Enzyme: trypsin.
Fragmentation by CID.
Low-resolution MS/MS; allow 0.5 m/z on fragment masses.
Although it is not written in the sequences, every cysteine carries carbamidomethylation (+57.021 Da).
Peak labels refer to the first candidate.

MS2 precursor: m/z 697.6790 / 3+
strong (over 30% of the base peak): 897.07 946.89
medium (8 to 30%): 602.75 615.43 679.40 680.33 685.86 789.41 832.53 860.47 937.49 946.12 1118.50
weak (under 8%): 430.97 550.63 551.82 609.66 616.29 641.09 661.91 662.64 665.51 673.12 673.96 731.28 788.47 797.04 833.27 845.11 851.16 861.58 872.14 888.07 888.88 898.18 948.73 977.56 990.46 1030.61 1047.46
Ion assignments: 615.43 y6 | 731.28 y15^2+ | 789.41 y8 | 797.04 y16^2+ | 832.53 y17^2+ | 845.11 b17^2+ | 860.47 y9 | 861.58 y9 iso1 | 897.07 y18^2+ | 937.49 y19-18^2+ | 946.89 y19^2+ | 990.46 b9 | 1030.61 y11 | 1118.50 b11
Assignment: AKVEAMCEAAGLASSPN(+0.98)GAKK, 95%
Chemical formula: C86H147N25O31S2
Error: +0.7 ppm
Backbone bonds with an ion: 12 of 20
Observed mass: 2090.015 Da
Order not fixed by the main ion series: A1-K2, C7-A9, P16-N17, G18-K21